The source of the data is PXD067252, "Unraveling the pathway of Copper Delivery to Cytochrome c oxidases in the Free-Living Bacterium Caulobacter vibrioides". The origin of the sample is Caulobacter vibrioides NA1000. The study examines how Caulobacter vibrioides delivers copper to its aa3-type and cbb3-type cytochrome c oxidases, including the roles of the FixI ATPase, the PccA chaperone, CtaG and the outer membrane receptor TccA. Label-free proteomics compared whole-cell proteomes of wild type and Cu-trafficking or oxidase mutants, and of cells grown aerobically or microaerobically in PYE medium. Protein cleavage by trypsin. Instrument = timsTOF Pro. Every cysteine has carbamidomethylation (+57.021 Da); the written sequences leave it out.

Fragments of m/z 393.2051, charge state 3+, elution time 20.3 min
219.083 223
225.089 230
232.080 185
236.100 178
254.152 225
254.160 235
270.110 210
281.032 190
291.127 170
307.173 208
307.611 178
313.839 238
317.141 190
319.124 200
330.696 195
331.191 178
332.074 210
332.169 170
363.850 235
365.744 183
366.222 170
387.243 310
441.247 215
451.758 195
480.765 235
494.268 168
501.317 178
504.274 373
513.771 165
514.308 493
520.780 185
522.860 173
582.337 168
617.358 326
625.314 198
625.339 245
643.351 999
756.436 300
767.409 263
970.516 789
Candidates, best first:
1. AM[+15.9949]GELESLRR [90%]
PTMs: oxidation on M2
Intensity explained: 24%
Cleavages seen: 3 of 9
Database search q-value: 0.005
Protein: DNA-directed RNA polymerase subunit beta (rpoB, B8GZW7)
Location: 1025-1034
Observed mass: 1176.593 Da
Peak annotations: {"b2": 219.083, "y5(2+)": 330.696, "y7(2+)": 451.758, "y4-NH3": 514.308, "y5-NH3": 643.351, "y6-NH3": 756.436}